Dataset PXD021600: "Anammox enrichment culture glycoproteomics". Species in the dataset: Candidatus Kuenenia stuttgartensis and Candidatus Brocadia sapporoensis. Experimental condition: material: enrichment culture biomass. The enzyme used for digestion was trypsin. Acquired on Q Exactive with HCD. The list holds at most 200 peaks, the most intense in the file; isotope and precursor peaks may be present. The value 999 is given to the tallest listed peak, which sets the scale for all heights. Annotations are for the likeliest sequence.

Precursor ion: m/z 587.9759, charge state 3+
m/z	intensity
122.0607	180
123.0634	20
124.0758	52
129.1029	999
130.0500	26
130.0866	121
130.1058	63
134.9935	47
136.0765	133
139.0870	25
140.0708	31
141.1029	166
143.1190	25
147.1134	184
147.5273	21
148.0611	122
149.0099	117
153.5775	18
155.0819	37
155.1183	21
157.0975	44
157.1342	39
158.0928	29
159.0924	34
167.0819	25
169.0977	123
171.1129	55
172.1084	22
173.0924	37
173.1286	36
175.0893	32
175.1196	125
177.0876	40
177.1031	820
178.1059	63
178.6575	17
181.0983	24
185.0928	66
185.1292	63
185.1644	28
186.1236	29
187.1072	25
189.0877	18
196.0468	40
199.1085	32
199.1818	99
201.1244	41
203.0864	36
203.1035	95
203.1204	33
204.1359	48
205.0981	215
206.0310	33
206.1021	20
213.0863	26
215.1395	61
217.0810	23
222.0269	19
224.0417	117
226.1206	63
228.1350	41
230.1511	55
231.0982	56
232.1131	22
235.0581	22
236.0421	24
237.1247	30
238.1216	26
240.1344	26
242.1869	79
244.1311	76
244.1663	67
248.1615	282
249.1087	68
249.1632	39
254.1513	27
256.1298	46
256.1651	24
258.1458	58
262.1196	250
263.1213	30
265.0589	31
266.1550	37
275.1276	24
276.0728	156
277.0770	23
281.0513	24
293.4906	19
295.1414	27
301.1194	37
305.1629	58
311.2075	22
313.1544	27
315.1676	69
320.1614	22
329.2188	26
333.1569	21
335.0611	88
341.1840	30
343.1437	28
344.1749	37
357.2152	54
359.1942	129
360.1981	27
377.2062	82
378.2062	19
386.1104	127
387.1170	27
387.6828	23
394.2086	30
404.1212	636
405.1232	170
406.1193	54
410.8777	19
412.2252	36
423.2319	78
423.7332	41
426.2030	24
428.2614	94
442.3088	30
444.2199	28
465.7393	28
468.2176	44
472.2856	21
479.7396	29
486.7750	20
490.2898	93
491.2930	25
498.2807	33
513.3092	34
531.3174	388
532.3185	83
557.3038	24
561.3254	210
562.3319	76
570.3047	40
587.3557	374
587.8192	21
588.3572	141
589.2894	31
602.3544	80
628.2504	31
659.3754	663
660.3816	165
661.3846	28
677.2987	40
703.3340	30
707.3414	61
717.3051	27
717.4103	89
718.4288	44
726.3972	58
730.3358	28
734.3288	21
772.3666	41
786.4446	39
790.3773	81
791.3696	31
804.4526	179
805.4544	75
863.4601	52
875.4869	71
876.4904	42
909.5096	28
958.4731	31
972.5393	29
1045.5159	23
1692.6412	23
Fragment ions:
y1 147.1134
y2 248.1615
y3 377.2062
y4 490.2898
y5 561.3254
y7 717.4103
y8 804.4526
y9 875.4869
y10 972.5393
y10^2 486.7750
b2 242.1869
b7 790.3773
b8^2 444.2199
b9 958.4731
b9^2 479.7396
b10 1045.5159
y1-18 129.1029
y1-17 130.0866
y2-18 230.1511
y3-18 359.1942
y8-18 786.4446
b5-18 570.3047
b7-18 772.3666
y1-18 isotope 130.1058
y2 isotope 249.1632
y3-18 isotope 360.1981
y3 isotope 378.2062
y4 isotope 491.2930
y5 isotope 562.3319
y8 isotope 805.4544
y9 isotope 876.4904
Peptide call: LKCKDDSPASGVAIETK [99%]
Chemical formula: C74H128N20O27S | Bonds covered: 10 of 16 | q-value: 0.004 | Taxon: Kuenenia stuttgartiensis | Neutral mass: 1760.906 Da | Residues whose order the peaks leave open: L1-K2, C3-S7, G11-V12